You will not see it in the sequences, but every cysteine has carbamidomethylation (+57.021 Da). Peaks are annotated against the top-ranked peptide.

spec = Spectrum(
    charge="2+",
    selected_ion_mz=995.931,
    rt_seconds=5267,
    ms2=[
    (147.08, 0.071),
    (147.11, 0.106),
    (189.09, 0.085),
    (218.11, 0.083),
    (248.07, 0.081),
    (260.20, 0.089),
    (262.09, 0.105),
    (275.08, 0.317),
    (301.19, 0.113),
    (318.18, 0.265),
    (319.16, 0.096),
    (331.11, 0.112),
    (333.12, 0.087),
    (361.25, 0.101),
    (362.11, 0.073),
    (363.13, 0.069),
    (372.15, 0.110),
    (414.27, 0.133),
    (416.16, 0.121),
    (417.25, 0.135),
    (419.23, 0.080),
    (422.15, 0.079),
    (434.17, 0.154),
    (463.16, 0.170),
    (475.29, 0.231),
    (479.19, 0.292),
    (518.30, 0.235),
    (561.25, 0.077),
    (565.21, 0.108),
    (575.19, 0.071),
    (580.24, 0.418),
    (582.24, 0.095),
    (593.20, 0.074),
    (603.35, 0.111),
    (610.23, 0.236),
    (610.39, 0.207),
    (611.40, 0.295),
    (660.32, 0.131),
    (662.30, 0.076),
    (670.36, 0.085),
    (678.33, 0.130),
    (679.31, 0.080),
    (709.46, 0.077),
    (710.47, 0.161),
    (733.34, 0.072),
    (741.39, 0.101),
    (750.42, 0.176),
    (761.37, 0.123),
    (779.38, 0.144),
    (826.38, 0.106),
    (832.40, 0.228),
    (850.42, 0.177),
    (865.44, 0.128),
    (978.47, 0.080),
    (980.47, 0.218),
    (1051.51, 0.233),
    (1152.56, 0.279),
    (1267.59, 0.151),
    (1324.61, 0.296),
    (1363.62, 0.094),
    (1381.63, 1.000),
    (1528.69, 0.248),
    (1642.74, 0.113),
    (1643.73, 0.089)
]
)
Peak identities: 1381.63 = y13, 275.08 = internal CN, 1324.61 = y12, 1152.56 = y10, 1528.69 = y14, 610.23 = b5, 1051.51 = y9, 475.29 = y4, 980.47 = y8, 750.42 = y6, 463.16 = b4, 1267.59 = y11, 865.44 = y7, 1642.74 = y15, 331.11 = b3-H2O, 603.35 = y5, 147.11 = y1, 361.25 = y3, 582.24 = a5, 1363.62 = y13-H2O, 260.20 = y2, 189.09 = b2, 248.07 = internal SC, 422.15 = internal CNF, 593.20 = b5-NH3, 362.11 = internal SCN
Call: TSCNFGGDTADDFQNTLK
P(correct): 0.99
Modified residues: only the fixed ones
Explained intensity: 49%
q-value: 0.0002
Order taken from the database: T1-S2

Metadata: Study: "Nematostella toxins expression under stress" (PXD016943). Sampled organism(s): Nematostella vectensis. The sample: material: whole polyps (3 females pooled); strain: North Carolina population; treatment: control (20 °C, normal conditions). The digesting enzyme was trypsin. The instrument in this experiment was Q Exactive; ions were fragmented by HCD.